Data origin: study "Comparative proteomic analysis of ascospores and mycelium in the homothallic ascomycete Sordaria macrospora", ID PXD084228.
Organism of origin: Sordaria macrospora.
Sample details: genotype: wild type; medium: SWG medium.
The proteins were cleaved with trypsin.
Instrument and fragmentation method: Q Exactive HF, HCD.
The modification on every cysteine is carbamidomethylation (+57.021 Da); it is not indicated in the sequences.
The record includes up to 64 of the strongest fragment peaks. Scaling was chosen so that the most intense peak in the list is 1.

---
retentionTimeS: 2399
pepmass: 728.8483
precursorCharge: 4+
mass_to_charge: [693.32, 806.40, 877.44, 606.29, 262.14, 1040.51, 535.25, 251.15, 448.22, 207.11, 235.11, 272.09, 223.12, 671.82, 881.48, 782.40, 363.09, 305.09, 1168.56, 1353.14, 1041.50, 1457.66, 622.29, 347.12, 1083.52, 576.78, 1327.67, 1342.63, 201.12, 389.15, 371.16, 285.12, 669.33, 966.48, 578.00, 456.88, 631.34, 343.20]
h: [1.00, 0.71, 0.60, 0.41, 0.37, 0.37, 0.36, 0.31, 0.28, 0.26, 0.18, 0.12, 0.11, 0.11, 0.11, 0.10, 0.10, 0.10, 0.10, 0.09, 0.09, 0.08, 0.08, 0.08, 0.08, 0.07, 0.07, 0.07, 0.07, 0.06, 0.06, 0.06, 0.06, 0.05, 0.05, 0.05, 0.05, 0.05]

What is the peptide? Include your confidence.
LHGHSHIVSDCVISSDGAYALSASWDK
Assignment confidence: very high, 99%

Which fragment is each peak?
m/z 201.12: internal IS
m/z 207.11: internal AY-CO
m/z 223.12: b4²⁺
m/z 235.11: internal AY
m/z 251.15: b2
m/z 262.14: y2
m/z 343.20: internal ALSA
m/z 363.09: internal SDC
m/z 389.15: internal SWD
m/z 448.22: y3
m/z 535.25: y4
m/z 606.29: y5
m/z 622.29: b11²⁺
m/z 669.33: b6
m/z 671.82: b12²⁺
m/z 693.32: y6
m/z 782.40: b7
m/z 806.40: y7
m/z 877.44: y8
m/z 881.48: b8
m/z 1040.51: y9
m/z 1083.52: b10
m/z 1168.56: y11
m/z 1342.63: b12
m/z 1457.66: y14

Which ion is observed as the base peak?
m/z 693.32 is y6: the last 6 residues (SASWDK), charge 1+.